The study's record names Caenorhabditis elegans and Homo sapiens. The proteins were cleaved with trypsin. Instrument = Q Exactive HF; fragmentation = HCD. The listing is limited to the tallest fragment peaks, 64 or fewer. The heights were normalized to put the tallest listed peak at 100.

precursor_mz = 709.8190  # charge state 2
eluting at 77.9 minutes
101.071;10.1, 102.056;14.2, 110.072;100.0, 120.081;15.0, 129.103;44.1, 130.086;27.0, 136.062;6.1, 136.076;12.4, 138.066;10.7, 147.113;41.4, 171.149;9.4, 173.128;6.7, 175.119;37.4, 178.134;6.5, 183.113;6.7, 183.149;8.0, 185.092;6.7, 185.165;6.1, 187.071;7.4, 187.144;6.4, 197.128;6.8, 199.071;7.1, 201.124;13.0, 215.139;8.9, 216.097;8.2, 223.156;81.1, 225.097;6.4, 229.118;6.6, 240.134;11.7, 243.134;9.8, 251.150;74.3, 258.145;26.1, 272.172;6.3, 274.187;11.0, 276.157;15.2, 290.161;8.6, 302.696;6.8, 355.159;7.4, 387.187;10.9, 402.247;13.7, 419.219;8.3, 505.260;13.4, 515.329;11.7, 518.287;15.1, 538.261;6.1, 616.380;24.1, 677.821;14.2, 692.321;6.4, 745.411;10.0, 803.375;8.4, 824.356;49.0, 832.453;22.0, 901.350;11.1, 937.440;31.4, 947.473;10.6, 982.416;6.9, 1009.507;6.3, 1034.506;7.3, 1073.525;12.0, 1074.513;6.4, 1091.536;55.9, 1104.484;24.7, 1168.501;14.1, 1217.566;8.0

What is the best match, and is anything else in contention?
HLWDM[Oxidation]SDLEEK
Conf.: 99%

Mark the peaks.
- y1, 147.113
- y2, 276.157
- y4, 518.287
- y8, 982.416
- y9, 1168.501
- b2, 251.150
- b7, 901.350
- y1-H2O, 129.103
- y1-NH3, 130.086
- y2-H2O, 258.145
- y3-H2O, 387.187
- b3-H2O, 419.219
- a2, 223.156
- precursor-CH4SO 2+, 677.821
- imm. E, 102.056
- imm. H, 110.072

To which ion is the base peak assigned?
The identity of the m/z 110.072 peak is imm. H: the immonium ion of histidine.

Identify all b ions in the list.
b2 and b7.

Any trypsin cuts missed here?
The peptide contains none.